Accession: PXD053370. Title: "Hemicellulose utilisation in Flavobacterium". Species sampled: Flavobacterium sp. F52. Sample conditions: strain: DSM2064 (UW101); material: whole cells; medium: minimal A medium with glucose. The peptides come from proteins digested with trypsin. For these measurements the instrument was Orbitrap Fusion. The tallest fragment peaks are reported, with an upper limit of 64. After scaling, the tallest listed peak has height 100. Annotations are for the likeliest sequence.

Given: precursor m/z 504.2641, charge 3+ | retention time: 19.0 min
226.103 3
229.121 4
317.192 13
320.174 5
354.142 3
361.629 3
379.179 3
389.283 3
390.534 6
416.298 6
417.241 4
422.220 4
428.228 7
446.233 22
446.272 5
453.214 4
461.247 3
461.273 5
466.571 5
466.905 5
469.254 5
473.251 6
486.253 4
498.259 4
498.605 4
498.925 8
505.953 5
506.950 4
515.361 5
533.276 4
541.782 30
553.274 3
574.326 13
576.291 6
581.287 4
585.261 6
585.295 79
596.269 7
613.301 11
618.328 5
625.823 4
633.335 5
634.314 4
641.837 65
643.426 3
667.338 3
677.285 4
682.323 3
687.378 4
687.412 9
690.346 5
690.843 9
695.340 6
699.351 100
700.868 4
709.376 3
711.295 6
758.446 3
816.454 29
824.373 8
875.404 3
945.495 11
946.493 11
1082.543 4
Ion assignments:
y3 +AAR: 317.192
y4 +E: 446.233
y5 +K: 574.326
y6 +L: 687.412
y7 +E: 816.454
y8 +E: 945.495
y8++: 473.251
y9 +H: 1082.543
y9++: 541.782
y10++ +S: 585.295
y10+++: 390.534
y11++ +I: 641.837
y12++ +D: 699.351
y12+++: 466.571
b6: 695.340
b7 +E: 824.373
b9++ +LK: 533.276
y4-H2O: 428.228
y10-H2O++: 576.291
y12-H2O++: 690.346
y12-NH3++: 690.843
a6: 667.338
parent-H2O+++: 498.259
y12+++ M+1: 466.905
y8 M+1: 946.493
Likeliest peptide: LDISHEELKEAAR 0.99
Calculated monoisotopic mass: 1509.7787 Da
Error: -5.5 ppm
Explained intensity: 72%
Bond coverage: 10 of 12
Observed mass: 1509.770 Da
Order not shown by the fragments: A11-R13